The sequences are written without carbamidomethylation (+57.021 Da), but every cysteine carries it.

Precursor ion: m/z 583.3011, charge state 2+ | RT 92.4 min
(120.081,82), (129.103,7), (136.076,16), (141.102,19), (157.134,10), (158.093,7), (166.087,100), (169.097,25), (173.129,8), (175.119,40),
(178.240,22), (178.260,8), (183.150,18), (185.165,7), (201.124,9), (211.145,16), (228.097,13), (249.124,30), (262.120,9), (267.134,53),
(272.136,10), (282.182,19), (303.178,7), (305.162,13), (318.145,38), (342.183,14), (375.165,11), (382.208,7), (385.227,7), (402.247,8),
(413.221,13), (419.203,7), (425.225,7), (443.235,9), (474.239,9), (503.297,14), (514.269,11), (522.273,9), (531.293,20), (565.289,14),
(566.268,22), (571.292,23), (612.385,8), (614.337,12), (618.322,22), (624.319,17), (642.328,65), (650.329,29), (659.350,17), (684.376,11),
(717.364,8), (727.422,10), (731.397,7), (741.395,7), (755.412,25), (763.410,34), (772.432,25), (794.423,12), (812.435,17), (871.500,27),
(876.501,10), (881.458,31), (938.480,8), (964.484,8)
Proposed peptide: APIMTGALGSTF
Certainty: secure
Mods: none
Elemental formula: C52H84N12O16S
Theoretical neutral mass: 1164.5849 Da
Cleavages seen: 10 of 11
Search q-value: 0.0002
Peptide ends: one end was not made by the enzyme
Explained peaks: imm. F at 120.081; a2 at 141.102; y1 at 166.087; b2 at 169.097; int(PI-CO) at 183.150; int(PI) at 211.145; y2-H2O at 249.124; y2 at 267.134; b3 at 282.182; int(PIM) at 342.183; a4 at 385.227; b4 at 413.221; int(PIMT) at 443.235; b5 at 514.269; b6 at 571.292; a7 at 614.337; b7-H2O at 624.319; b7 at 642.328; a8 at 727.422; b8 at 755.412; b9-H2O at 794.423; b9 at 812.435; b10-H2O at 881.458

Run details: Source organism: Moorella thermoacetica ATCC 39073. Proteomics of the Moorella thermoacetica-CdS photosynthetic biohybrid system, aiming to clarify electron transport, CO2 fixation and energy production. Proteolysis was carried out with trypsin. Precursors were fragmented using HCD; instrument: Orbitrap Fusion Lumos.